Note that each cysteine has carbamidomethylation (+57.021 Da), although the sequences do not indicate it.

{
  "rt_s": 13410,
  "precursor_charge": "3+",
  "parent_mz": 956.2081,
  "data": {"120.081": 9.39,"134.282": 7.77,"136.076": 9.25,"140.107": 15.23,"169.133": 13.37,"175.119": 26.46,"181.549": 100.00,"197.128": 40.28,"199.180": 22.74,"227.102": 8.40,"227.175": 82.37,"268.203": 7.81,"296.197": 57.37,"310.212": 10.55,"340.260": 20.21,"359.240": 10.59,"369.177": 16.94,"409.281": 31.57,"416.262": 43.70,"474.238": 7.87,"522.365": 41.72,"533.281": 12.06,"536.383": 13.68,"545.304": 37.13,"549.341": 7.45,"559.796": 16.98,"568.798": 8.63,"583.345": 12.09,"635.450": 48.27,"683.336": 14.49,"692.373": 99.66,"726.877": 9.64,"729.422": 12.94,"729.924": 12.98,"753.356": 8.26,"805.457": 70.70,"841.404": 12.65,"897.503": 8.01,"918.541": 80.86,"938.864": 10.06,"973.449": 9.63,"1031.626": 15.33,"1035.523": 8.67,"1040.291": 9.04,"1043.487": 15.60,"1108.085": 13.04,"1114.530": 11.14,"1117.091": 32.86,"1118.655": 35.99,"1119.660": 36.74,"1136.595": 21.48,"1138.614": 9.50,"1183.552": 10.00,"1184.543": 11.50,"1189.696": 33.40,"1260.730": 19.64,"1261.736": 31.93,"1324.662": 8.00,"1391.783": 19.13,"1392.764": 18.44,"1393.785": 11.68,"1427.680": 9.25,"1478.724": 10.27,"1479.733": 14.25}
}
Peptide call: LLIPVVPGVDSLNSAMAASILLFEGK[+56.0262]R (0.90)
Precursor mass error: -0.5 ppm
Share of listed intensity explained: 61%
Cleavages seen: 16 of 26
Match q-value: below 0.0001
Protein's organism: Homo sapiens
Residues whose order the peaks leave open: P4-V5, P7-A15
Peak assignments:
175.119 y1 +R
359.240 y2 +K[+56.0262]
416.262 y3 +G
545.304 y4 +E
692.373 y5 +F
805.457 y6 +L
918.541 y7 +L
1031.626 y8 +I
1118.655 y9 +S
1189.696 y10 +A
1260.730 y11 +A
1391.783 y12 +M
227.175 b2 +LL
340.260 b3 +I
536.383 b5 +PV
635.450 b6 +V
1108.085 y21-NH3++
199.180 a2
169.133 internal-PV-CO
197.128 internal-PV
296.197 internal-PVV
310.212 internal-IPV
369.177 internal-PGVD
409.281 internal-IPVV
549.341 internal-PVVPGV
120.081 immonium F
1119.660 y9 13C

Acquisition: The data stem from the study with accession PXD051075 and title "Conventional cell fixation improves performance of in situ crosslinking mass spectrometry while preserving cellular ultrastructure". Species listed for the study: Escherichia coli and Homo sapiens. Live, formaldehyde-fixed or fixed+permeabilized A549 cells labeled with 1 mM NHS ester for 30 min, Tris-quenched, formaldehyde reversed by boiling, SP3 cleanup, trypsin digest, C18 ZipTip; nanoLC C18 50 cm, Orbitrap Eclipse DDA stepped HCD. Recorded for this sample: strain: A549; material: cells; treatment: no fixation; dose: 1 mM labeling reagent; time: 30 min labeling; medium: Ham's F-12K with 10% FBS. Enzymatic digestion was performed using trypsin. Recorded with HCD fragmentation (instrument: Orbitrap Eclipse).